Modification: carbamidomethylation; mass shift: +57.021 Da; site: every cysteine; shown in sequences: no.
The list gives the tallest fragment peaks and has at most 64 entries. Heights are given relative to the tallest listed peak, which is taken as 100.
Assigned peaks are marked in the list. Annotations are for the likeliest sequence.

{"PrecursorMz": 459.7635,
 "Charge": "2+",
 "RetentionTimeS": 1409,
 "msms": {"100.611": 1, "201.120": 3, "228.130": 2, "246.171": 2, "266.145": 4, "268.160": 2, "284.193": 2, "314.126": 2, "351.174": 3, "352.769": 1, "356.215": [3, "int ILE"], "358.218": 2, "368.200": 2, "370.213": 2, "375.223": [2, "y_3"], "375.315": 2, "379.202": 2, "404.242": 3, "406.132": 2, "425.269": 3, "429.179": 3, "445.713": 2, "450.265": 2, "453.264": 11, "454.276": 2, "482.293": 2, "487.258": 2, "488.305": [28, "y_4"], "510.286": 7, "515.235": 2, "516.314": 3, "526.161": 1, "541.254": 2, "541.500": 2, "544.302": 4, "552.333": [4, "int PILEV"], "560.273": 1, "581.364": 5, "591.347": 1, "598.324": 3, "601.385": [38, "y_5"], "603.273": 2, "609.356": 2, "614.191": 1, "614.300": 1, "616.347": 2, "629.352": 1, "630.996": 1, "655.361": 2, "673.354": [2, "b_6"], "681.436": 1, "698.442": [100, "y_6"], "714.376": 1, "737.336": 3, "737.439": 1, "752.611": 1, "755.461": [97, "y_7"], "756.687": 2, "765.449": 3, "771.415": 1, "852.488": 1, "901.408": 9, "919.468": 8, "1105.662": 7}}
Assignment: YGPILEVK - secure
Mods: none
Formula: C44H71N9O12
Monoisotopic mass: 917.5222 Da
Intensity explained: 66%
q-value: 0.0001
Precursor neutral mass: 917.512 Da

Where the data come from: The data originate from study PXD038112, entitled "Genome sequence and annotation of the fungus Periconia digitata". This one is from Periconia digitata. The sample: strain: Y3 (CNCM I-4278); material: mycelium. Protein digestion was performed with trypsin. What were the spectra measured on? timsTOF Pro.